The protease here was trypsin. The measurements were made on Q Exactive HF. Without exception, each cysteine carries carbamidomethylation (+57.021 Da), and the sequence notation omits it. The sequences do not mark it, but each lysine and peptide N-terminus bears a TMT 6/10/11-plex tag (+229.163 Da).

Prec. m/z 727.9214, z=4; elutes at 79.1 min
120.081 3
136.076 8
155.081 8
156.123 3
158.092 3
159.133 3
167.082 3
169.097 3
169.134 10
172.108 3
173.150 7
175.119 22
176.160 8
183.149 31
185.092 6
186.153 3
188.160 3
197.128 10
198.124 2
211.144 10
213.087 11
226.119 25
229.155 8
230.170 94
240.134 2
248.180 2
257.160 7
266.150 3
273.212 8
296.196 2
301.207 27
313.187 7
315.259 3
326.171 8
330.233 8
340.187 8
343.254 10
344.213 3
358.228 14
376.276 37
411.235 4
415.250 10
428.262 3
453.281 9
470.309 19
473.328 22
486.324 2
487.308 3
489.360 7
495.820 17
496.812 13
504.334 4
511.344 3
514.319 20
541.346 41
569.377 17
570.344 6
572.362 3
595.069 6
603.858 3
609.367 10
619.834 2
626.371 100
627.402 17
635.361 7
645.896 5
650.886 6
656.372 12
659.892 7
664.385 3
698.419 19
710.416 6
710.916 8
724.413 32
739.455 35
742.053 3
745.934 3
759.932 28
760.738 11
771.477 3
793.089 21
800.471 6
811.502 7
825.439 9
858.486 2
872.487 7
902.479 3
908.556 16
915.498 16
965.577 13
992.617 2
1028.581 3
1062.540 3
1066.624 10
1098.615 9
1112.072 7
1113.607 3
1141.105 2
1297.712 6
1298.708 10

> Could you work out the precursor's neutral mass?
2907.656 Da, calculated as (m/z − 1.00728) × 4.

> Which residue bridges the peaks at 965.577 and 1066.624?
gap=101.047; residue=threonine (T); residue mass=101.048

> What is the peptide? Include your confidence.
1. IYEKPQTEAPQVTGPIEVPVVR, probability 99%

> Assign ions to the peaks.
Y immonium at 136.076, y1-NH3 at 158.092, y1 at 175.119, tag ion at 230.170, y2-NH3 at 257.160, int VPV at 296.196, a1 at 315.259, int EVP at 326.171, int PIE at 340.187, b1 at 343.254, y4-NH3 at 453.281, y4 at 470.309, b4++ at 496.812, y5 at 569.377, b6++ at 609.367, b3 at 635.361, b7-H2O++ at 650.886, b7++ at 659.892, y6 at 698.419, b8++ at 724.413, b9++ at 759.932, y7 at 811.502, b11++ at 872.487, y8 at 908.556, y9 at 965.577, b4 at 992.617, y10 at 1066.624

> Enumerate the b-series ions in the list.
b1, b3, b4, b6, b7, b8, b9 and b11.

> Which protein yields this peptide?
Cysteine-rich protein 2 (Crip2, Q9DCT8), residues 76 to 97.